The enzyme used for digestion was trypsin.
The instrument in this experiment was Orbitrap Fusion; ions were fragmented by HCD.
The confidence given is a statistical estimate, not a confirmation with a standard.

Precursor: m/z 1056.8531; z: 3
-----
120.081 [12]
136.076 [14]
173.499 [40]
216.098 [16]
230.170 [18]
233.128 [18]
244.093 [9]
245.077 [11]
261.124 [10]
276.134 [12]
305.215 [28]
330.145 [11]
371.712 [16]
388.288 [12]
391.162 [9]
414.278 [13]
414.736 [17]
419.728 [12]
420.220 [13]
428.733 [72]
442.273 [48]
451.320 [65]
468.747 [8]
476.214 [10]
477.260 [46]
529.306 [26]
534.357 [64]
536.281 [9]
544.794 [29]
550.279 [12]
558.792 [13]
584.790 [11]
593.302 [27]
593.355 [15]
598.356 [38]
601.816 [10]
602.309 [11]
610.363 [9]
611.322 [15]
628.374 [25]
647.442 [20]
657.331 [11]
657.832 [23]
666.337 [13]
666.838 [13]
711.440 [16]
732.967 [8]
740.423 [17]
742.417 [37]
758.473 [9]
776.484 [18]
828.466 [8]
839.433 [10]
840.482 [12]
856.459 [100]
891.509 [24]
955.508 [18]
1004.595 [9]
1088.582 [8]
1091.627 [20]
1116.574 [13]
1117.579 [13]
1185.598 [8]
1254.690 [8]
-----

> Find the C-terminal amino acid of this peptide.
It is lysine (K).

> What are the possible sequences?
[+304.2071]-HSVNNPYSQFQDEYSLDEIM[+15.9949]K[+304.2071] - 99%

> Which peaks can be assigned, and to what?
451.320 y1 | 598.356 y2 | 711.440 y3 | 840.482 y4 | 955.508 y5 | 442.273 b1 | 529.306 b2 | 628.374 b3 | 742.417 b4 | 371.712 b4²⁺ | 856.459 b5 | 428.733 b5²⁺ | 477.260 b6²⁺ | 1116.574 b7 | 558.792 b7²⁺ | 602.309 b8²⁺ | 666.337 b9²⁺ | 534.357 y2-CH4SO | 647.442 y3-CH4SO | 776.484 y4-CH4SO | 891.509 y5-CH4SO | 1004.595 y6-CH4SO | 1091.627 y7-CH4SO | 1254.690 y8-CH4SO | 610.363 b3-H2O | 839.433 b5-NH3 | 419.728 b5-H2O²⁺ | 420.220 b5-NH3²⁺ | 468.747 b6-NH3²⁺ | 550.279 b7-NH3²⁺ | 1185.598 b8-H2O | 593.302 b8-H2O²⁺ | 657.331 b9-H2O²⁺ | 414.278 a1 | 828.466 a5 | 1088.582 a7 | 216.098 int SQ | 233.128 int PY-CO | 244.093 int QD | 245.077 int DE | 261.124 int PY | 276.134 int QF | 391.162 int FQD | 476.214 int PYSQ | 120.081 imm. F | 136.076 imm. Y | 305.215 whole tag | 666.838 b9²⁺ iso1 | 1117.579 b7 iso1